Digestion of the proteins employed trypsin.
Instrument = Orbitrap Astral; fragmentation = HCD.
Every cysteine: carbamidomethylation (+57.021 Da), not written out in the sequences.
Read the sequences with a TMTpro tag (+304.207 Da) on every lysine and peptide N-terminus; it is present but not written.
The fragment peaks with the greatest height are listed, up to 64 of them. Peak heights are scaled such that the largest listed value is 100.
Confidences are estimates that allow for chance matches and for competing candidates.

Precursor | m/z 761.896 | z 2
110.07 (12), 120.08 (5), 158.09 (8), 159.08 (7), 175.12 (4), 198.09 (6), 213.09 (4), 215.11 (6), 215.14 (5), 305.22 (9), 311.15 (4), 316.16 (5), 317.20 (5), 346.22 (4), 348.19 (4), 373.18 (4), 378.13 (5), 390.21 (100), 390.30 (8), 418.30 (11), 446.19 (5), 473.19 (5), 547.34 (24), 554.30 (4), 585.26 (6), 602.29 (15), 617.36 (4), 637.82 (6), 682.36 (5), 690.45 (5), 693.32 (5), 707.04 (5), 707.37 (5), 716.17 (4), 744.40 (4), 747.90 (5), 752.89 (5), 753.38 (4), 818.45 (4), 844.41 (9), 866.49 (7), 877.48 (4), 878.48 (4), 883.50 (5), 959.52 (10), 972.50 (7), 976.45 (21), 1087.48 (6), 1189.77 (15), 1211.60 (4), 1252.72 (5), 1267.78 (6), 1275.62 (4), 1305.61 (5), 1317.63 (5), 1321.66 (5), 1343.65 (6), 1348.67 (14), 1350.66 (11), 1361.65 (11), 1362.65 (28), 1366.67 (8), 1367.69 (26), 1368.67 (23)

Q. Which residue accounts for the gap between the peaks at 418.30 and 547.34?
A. Taking the difference yields 129.04, in agreement with glutamate (E), residue mass 129.04.

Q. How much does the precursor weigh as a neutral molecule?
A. It comes to 1521.777 Da, via (m/z − 1.00728) × 2.

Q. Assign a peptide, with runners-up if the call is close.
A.
1. LECTLPDGTGR (firm)

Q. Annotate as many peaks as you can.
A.
158.09: y1-NH3
159.08: GT internal
175.12: y1
213.09: PD internal
215.11: y2-NH3
215.14: TL internal
305.22: tag ion
316.16: y3-NH3
373.18: y4-NH3
390.21: y4
390.30: a1
418.30: b1
547.34: b2
585.26: y6-NH3
602.29: y6
707.37: b3
752.89: precursor-H2O^2
753.38: precursor-NH3^2
976.45: y9
1087.48: y10-H2O
1348.67: b10

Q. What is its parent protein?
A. Nidogen-2 (NID2, Q14112), residues 1298 to 1308.

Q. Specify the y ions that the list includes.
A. y1, y4, y6 and y9.